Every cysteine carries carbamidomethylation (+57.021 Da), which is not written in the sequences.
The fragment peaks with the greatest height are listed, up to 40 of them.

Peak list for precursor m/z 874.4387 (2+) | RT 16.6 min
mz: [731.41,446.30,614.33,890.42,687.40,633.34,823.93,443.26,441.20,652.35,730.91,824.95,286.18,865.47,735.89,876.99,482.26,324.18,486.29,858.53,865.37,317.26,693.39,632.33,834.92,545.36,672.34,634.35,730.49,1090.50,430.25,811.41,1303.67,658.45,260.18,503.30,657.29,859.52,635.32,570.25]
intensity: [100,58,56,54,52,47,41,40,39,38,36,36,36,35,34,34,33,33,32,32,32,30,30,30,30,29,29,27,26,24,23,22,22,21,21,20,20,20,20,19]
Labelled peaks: 317.26 = y3+ +GLK; 446.30 = y4+ +E; 545.36 = y5+ +V; 658.45 = y6+ +L; 858.53 = y8+ +EA; 687.40 = y12++; 730.91 = y13++ +S; 823.93 = y14++ +W; 503.30 = b4+; 632.33 = b5+ +E; 890.42 = b7+ +EE; 1090.50 = b9+ +EA; 486.29 = b4-NH3+; 614.33 = b5-H2O+; 260.18 = y2+ or a2+; 865.47 = precursor-H2O++; 859.52 = y8+ isotope
Assignment: TWSKEEEEALVEGLK 99%
Modifications: none | Theoretical neutral mass: 1746.8676 Da | Precursor mass error: -2.7 ppm | Backbone bonds with an ion: 10 of 14 | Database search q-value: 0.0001 | Protein's organism: Saccharomyces cerevisiae

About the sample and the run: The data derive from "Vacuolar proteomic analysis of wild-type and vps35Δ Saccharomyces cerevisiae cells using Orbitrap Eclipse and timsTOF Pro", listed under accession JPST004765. The material is from Saccharomyces cerevisiae. The sample: strain: BY4741; material: isolated vacuoles; genotype: vps35 deletion; time: stationary phase. For digestion, trypsin was used. Fragments were measured at unit resolution, so match them within 0.5 m/z.